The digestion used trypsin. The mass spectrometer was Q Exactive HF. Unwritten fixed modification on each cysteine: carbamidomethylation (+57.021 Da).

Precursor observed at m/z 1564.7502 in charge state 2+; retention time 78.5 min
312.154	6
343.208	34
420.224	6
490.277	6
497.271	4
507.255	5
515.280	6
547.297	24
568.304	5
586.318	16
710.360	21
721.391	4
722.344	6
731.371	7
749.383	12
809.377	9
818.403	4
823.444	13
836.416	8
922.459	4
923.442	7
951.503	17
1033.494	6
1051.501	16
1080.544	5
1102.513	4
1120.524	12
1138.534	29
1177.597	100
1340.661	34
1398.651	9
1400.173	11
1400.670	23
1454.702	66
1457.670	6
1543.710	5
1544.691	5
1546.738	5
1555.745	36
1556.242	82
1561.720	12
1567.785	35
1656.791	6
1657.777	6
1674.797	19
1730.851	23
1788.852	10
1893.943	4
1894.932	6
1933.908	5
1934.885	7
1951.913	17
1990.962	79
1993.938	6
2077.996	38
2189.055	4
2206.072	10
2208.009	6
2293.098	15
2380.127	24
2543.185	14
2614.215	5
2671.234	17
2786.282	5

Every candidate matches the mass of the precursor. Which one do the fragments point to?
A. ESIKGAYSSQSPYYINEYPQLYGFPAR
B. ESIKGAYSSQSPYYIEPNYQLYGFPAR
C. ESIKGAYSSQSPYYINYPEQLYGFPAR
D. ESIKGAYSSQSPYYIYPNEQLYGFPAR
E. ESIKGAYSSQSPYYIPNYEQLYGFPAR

C. Tally of matched b and y ions: 32 for A, 30 for B, 34 for C, 32 for D and 31 for E.

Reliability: 99%
Assigned peaks: 343.208 y3, 490.277 y4, 547.297 y5, 710.360 y6, 823.444 y7, 951.503 y8, 1080.544 y9, 1177.597 y10, 1340.661 y11, 1454.702 y12, 1567.785 y13, 1730.851 y14, 1990.962 y16, 2077.996 y17, 2206.072 y18, 2293.098 y19, 2380.127 y20, 2543.185 y21, 2614.215 y22, 2671.234 y23, 1400.173 y24²⁺, 515.280 b5, 586.318 b6, 749.383 b7, 836.416 b8, 923.442 b9, 1051.501 b10, 1138.534 b11, 1398.651 b13, 1561.720 b14, 1674.797 b15, 1788.852 b16, 1951.913 b17, 2786.282 b24, 312.154 b3-H2O, 497.271 b5-H2O, 568.304 b6-H2O, 731.371 b7-H2O, 818.403 b8-H2O, 1033.494 b10-H2O, 1120.524 b11-H2O, 1543.710 b14-H2O, 1544.691 b14-NH3, 1656.791 b15-H2O, 1657.777 b15-NH3, 1933.908 b17-H2O, 1934.885 b17-NH3, 721.391 a7, 1555.745 p-H2O²⁺, 1556.242 p-NH3²⁺, 420.224 internal KGAY, 1400.670 y24²⁺ iso1